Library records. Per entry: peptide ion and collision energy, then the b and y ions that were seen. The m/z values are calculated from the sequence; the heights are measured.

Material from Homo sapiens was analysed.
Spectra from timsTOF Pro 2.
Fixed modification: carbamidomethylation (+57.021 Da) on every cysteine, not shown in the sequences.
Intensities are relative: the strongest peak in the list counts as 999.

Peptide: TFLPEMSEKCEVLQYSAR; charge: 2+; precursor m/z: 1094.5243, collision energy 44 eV
249.123; 238 [b2]
624.310; 500 [y5]
719.343; 595 [b6]
737.394; 500 [y6]
1125.536; 238 [y9]
1253.631; 262 [y10]
1451.655; 523 [b12]
1469.705; 999 [y12]

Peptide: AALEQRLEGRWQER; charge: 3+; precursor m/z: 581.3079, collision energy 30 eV
416.215; 999 [y6(2+)]
432.220; 400 [y3]
480.736; 363 [y7(2+)]
513.267; 91 [b5]
537.278; 509 [y8(2+)]
562.812; 381 [b10(2+)]
615.329; 536 [y9(2+)]
618.299; 509 [y4]
669.368; 209 [b6]
679.358; 191 [y10(2+)]
719.881; 472 [b12(2+)]
743.879; 100 [y11(2+)]
782.452; 218 [b7]
784.402; 445 [b13(2+)]
800.421; 245 [y12(2+)]
911.495; 590 [b8]

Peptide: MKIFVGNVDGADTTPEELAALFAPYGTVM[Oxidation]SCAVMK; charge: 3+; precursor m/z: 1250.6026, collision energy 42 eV
608.289; 389 [y5]
680.309; 389 [y12(2+)]
842.357; 111 [y7]
845.904; 111 [y15(2+)]
941.425; 233 [y8]
994.985; 766 [b19(2+)]
1042.473; 111 [y9]
1087.046; 289 [b21(2+)]
1099.495; 344 [y10]
1132.582; 111 [b11]
1151.052; 289 [y21(2+)]
1160.580; 621 [b22(2+)]
1196.099; 821 [b23(2+)]
1326.157; 999 [b25(2+)]
1359.611; 311 [y12]
1405.191; 411 [b27(2+)]
1430.648; 311 [y13]
1449.704; 555 [b14]

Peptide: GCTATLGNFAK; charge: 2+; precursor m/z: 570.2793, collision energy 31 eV
218.059; 93 [b2]
319.107; 158 [b3]
365.218; 341 [y3]
390.144; 45 [b4]
479.261; 171 [y4]
491.192; 130 [b5]
536.283; 987 [y5]
604.276; 89 [b6]
649.367; 950 [y6]
750.414; 699 [y7]
821.452; 593 [y8]
922.499; 999 [y9]

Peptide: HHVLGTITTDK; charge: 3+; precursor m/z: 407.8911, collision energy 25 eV
262.140; 506 [y2]
275.125; 794 [b2]
323.177; 438 [b6(2+)]
363.187; 903 [y3]
374.194; 766 [b3]
430.243; 342 [b8(2+)]
464.235; 999 [y4]
487.278; 164 [b4]
544.299; 794 [b5]
577.319; 424 [y5]
645.347; 972 [b6]
678.367; 150 [y6]
735.388; 342 [y7]

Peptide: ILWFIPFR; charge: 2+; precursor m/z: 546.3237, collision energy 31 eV
227.175; 609 [b2]
419.240; 375 [y3]
532.324; 780 [y4]
679.393; 656 [y5]
865.472; 999 [y6]
978.556; 687 [y7]

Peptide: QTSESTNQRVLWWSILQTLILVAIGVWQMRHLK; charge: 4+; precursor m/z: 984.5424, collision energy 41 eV
397.256; 666 [y3]
446.188; 259 [b4]
566.273; 333 [b10(2+)]
622.815; 493 [b11(2+)]
634.358; 567 [y10(2+)]
669.877; 542 [y11(2+)]
684.397; 321 [y5]
715.855; 604 [b12(2+)]
719.411; 765 [y12(2+)]
775.953; 123 [y13(2+)]
812.456; 321 [y6]
832.495; 321 [y14(2+)]
889.037; 321 [y15(2+)]
908.952; 247 [b15(2+)]
939.561; 691 [y16(2+)]
965.495; 321 [b16(2+)]
998.535; 136 [y7]
1003.590; 999 [y17(2+)]
1060.132; 321 [y18(2+)]
1097.604; 148 [y8]
1116.674; 271 [y19(2+)]
1154.625; 136 [y9]
1160.190; 296 [y20(2+)]
1244.623; 555 [b11]
1253.230; 370 [y21(2+)]
1267.709; 518 [y10]
1338.746; 542 [y11]
1346.270; 419 [y22(2+)]
1430.702; 123 [b12]
1550.899; 432 [y13]

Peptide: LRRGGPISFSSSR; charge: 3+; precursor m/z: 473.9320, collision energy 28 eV
270.192; 586 [b2]
319.198; 306 [b6(2+)]
419.256; 786 [b8(2+)]
436.215; 653 [y4]
536.307; 999 [b10(2+)]
579.823; 573 [b11(2+)]
583.283; 320 [y5]
623.339; 373 [b12(2+)]
670.315; 400 [y6]
783.400; 879 [y7]
880.452; 400 [y8]
994.495; 320 [y10]

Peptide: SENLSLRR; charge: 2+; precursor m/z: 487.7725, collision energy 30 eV
331.125; 352 [b3]
331.220; 141 [y2]
444.209; 324 [b4]
444.304; 563 [y3]
531.336; 577 [y4]
644.420; 380 [y5]
758.463; 478 [y6]
800.426; 999 [b7]

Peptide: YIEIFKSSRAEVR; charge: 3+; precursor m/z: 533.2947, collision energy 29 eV
274.187; 107 [y2]
277.155; 223 [b2]
402.720; 999 [y7(2+)]
403.230; 242 [y3]
406.197; 941 [b3]
466.767; 107 [y8(2+)]
474.267; 281 [y4]
540.301; 650 [y9(2+)]
596.844; 630 [y10(2+)]
598.327; 582 [b10(2+)]
661.365; 892 [y11(2+)]
662.848; 437 [b11(2+)]
717.907; 495 [y12(2+)]

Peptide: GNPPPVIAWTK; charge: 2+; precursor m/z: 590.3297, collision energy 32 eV
434.240; 333 [y3]
505.277; 500 [y4]
618.361; 999 [y5]
717.429; 141 [y6]
814.482; 858 [y7]
911.535; 973 [y8]
932.499; 295 [b9]
1008.588; 717 [y9]

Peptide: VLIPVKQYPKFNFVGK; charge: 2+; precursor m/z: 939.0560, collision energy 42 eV
213.160; 999 [b2]
303.203; 799 [y3]
326.244; 564 [b3]
423.297; 306 [b4]
450.271; 564 [y4]
564.314; 353 [y5]
650.460; 540 [b6]
711.382; 118 [y6]
778.519; 118 [b7]
936.530; 529 [y8]
941.582; 341 [b8]
1099.594; 306 [y9]
1227.652; 141 [y10]
1355.747; 129 [y11]
1427.841; 259 [b12]
1454.815; 247 [y12]
1551.868; 576 [y13]

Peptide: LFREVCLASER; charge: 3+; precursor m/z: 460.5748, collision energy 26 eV
304.162; 341 [y2]
391.194; 596 [y3]
462.231; 999 [y4]
495.266; 335 [b8(2+)]
546.303; 310 [b4]
560.282; 155 [y9(2+)]
575.315; 323 [y5]
633.817; 397 [y10(2+)]
645.372; 515 [b5]
735.345; 620 [y6]
805.403; 74 [b6]
918.487; 149 [b7]
963.456; 304 [y8]

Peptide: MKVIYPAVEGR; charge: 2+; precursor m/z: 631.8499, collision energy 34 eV
232.140; 78 [y2]
260.143; 85 [b2]
359.211; 666 [b3]
361.183; 283 [y3]
460.251; 305 [y4]
472.295; 156 [b4]
531.289; 319 [y5]
628.341; 999 [y6]
635.359; 496 [b5]
791.405; 383 [y7]
904.489; 418 [y8]
1003.557; 524 [y9]
1131.652; 184 [y10]